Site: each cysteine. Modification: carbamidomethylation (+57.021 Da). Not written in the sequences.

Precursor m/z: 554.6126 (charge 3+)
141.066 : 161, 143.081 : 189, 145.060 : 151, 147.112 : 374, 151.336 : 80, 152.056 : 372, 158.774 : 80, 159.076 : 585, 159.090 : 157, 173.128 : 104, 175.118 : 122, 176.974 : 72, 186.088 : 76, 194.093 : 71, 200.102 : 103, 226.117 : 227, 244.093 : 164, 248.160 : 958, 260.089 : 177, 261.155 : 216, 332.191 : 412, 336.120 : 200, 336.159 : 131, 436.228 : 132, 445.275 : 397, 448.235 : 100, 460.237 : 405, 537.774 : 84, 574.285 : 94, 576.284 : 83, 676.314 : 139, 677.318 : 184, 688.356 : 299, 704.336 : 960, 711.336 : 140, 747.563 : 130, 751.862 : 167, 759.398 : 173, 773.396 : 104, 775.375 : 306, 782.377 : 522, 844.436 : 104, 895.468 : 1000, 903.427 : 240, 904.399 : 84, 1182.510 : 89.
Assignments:
143.081: b2
147.112: y1
261.155: y2
332.191: y3
445.275: y4
688.356: y6
704.336: b6
751.862: y13-NH3++
759.398: y7
775.375: b7
903.427: b8
Call: AAERFEAQANELANK
P(correct): 0.99
Close rivals: none
PTMs: none; Monoisotopic mass: 1660.8169 Da; Observed mass: 1660.816 Da

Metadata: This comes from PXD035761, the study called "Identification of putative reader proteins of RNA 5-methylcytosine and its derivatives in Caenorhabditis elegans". The sample material stems from Caenorhabditis elegans. Conditions of this sample: material: whole worm lysate, RNA bait pulldown; time: gravid adult; medium: NGM plates with E. coli HB101. Enzyme: trypsin. Instrument | Q Exactive. The peak lists were processed by MaxQuant, which moves fragments of known charge to their 1+ m/z.